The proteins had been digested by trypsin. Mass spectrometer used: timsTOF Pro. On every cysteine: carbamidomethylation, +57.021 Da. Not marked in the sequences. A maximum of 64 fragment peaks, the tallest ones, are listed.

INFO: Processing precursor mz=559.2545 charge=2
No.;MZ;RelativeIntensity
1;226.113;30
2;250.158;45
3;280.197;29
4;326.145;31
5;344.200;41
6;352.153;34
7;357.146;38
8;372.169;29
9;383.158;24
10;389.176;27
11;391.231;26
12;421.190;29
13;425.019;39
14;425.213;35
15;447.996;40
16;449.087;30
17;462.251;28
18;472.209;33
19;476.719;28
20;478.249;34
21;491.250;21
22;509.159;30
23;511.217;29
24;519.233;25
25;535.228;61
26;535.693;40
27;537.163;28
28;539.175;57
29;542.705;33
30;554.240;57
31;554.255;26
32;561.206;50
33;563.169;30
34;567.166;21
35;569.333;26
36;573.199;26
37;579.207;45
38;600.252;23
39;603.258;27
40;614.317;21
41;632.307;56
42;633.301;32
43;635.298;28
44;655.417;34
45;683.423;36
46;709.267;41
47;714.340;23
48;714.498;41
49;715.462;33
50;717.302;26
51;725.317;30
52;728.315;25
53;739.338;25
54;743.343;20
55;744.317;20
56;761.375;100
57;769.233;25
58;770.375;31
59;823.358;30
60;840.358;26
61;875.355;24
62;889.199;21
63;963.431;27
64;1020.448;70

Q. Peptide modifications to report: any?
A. Modifications to report: none.

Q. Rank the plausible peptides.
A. PGSDPASDLMK (confidence 0.99)

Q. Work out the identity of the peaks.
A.
761.375	y7
1020.448	y10
709.267	b8-H2O
963.431	y9
391.231	y3
840.358	b9